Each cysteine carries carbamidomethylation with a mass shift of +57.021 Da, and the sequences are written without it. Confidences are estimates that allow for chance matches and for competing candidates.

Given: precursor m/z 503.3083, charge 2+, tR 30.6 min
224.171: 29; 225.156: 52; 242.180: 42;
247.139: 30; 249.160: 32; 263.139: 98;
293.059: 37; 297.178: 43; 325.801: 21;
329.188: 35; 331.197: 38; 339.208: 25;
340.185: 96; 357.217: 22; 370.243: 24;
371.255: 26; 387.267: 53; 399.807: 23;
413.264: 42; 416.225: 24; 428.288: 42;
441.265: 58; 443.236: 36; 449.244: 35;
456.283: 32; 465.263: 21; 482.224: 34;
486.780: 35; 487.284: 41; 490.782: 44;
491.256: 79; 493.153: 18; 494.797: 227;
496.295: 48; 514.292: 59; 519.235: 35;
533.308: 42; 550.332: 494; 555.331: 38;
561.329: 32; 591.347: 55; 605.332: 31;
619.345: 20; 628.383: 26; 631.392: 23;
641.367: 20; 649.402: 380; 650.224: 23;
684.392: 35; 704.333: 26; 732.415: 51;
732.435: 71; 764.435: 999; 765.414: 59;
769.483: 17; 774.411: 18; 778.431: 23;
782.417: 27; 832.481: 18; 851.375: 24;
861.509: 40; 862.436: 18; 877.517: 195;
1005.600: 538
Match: KLDVYLVR
Conf.: near certain, 99%
Modified residues: none
Elemental formula: C47H80N12O12
Calculated monoisotopic mass: 1004.6019 Da
Precursor error: +0.2 ppm
Explained intensity: 59%
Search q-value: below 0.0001
Species: Caulobacter vibrioides
Measured neutral mass: 1004.602 Da
What each peak is: 387.267 [y3 +LVR] | 550.332 [y4 +Y] | 649.402 [y5 +V] | 764.435 [y6 +D] | 877.517 [y7 +L] | 357.217 [b3 +KLD] | 456.283 [b4 +V] | 619.345 [b5 +Y] | 732.435 [b6 +L] | 370.243 [y3-NH3] | 533.308 [y4-NH3] | 225.156 [b2-NH3] | 339.208 [b3-H2O] | 340.185 [b3-NH3] | 428.288 [a4] | 591.347 [a5] | 494.797 [precursor-NH3²⁺] | 263.139 [internal VY]

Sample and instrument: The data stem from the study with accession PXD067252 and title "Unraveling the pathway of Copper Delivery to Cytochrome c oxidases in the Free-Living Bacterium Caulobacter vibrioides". The material is from Caulobacter vibrioides NA1000. Enzymatic digestion was performed using trypsin. Acquisition was done on timsTOF Pro.